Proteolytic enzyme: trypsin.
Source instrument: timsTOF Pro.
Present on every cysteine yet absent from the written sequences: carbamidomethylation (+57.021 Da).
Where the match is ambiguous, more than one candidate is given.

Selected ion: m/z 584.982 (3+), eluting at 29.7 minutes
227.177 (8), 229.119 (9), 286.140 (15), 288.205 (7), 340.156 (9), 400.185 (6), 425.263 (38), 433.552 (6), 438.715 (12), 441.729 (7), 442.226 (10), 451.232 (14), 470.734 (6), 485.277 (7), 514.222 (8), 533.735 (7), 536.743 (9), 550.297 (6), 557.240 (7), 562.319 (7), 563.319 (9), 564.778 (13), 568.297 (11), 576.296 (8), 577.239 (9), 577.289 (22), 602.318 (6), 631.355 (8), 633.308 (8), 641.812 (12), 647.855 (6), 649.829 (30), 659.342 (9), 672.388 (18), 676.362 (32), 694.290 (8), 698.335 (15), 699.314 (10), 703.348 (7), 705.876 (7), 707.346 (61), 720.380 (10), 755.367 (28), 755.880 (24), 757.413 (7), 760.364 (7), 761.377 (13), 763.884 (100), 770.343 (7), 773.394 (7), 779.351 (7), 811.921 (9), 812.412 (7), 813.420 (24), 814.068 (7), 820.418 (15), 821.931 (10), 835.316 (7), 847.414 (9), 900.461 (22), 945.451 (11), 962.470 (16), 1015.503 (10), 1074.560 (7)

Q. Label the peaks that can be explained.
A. 227.177: b2+ | 229.119: internal LD | 286.140: internal LDG | 288.205: y2+ | 400.185: internal DGLN | 425.263: y3+ | 441.729: y7-H2O++ | 442.226: y7-NH3++ | 562.319: y4+ | 564.778: y9++ | 649.829: y11++ | 659.342: y5-NH3+ | 676.362: y5+ | 698.335: y12-H2O++ | 707.346: y12++ | 755.367: y13-NH3++ | 763.884: y13++ | 811.921: y14-NH3++ | 813.420: y6+ | 820.418: y14++ | 900.461: y7+

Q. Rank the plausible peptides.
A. LLLDGLNNSHNHHLR (prob. 99%)

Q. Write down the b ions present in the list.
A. b2.